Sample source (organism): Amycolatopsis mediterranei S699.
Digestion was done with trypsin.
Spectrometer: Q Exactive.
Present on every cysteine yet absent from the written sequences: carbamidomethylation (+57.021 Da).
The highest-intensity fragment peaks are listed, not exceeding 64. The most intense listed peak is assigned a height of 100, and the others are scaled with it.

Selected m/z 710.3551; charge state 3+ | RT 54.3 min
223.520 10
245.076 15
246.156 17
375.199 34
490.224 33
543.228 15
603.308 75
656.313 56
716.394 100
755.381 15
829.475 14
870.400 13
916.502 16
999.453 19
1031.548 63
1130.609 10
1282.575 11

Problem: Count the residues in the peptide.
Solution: 19 residues.

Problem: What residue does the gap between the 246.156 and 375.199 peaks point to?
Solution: The step is 129.043; glutamate (E) has residue mass 129.043 and matches it.

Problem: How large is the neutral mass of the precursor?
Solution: 2128.043 Da, where the mass equals 3 times (m/z − 1.00728).

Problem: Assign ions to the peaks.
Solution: 246.16: y2 +AR, 375.20: y3 +E, 490.22: y4 +D, 603.31: y5 +I, 716.39: y6 +L, 829.48: y7 +I, 916.50: y8 +S, 1031.55: y9 +D, 1130.61: y10 +V, 543.23: b5, 656.31: b6 +I, 755.38: b7 +V, 870.40: b8 +D, 999.45: b9 +E, 1282.58: b12-H2O, 245.08: int DE

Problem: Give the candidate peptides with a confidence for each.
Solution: GHNYAIVDEVDSILIDEAR
Estimated confidence: 99%

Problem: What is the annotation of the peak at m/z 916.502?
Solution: m/z 916.502 = y8; the last 8 residues (SILIDEAR), charge 1+.

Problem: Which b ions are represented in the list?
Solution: b5, b6, b7, b8 and b9.